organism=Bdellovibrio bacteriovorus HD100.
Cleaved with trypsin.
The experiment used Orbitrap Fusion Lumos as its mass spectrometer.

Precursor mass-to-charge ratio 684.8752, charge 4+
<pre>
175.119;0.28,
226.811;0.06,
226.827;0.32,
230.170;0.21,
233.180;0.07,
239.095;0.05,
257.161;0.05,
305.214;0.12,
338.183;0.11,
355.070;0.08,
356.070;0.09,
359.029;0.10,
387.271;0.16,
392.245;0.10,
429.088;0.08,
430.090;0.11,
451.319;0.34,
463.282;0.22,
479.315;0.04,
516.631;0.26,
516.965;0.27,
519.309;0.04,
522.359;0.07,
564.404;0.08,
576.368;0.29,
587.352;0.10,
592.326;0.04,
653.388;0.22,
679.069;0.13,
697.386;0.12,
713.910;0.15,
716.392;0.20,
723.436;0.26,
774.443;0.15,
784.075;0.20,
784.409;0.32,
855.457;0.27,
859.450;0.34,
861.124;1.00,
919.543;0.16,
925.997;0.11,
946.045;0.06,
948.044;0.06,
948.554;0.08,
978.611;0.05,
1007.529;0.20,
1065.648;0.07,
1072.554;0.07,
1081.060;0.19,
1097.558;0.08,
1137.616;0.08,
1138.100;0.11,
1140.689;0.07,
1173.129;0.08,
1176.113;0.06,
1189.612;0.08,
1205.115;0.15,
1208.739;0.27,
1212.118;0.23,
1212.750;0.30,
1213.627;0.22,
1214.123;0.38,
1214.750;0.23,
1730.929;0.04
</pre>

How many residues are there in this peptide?
Number of residues: 18.

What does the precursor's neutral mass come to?
That works out to 2735.472 Da: (m/z − 1.00728) × 4.

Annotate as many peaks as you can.
175.119 y1; 387.271 y3; 587.352 y5; 716.392 y6; 774.443 y10(2+); 516.631 y10(3+); 925.997 y13(2+); 1007.529 y14(2+); 1081.060 y15(2+); 1173.129 y17(2+); 392.245 b1; 463.282 b2; 576.368 b3; 723.436 b4; 1189.612 b8; 784.075 b15(3+); 257.161 y2-17; 1097.558 y9-18; 1072.554 y15-17(2+); 305.214 tag ion; 516.965 y10(3+) isotope; 784.409 b15(3+) isotope

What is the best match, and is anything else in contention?
(tmtpro)-SAIFYTSDK(tmtpro)QRDEAEIVR
Estimated confidence: 0.99

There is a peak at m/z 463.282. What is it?
The ion b2 accounts for m/z 463.282: the first 2 residues (SA), charge 1+.

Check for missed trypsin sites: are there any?
The chain stayed uncut after K9 and R11, which makes 2.

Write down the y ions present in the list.
y1, y3, y5, y6, y10, y13, y14, y15 and y17.

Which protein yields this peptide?
Peptide methionine sulfoxide reductase MsrA (msrA, Q6MP12), residues 130 to 147.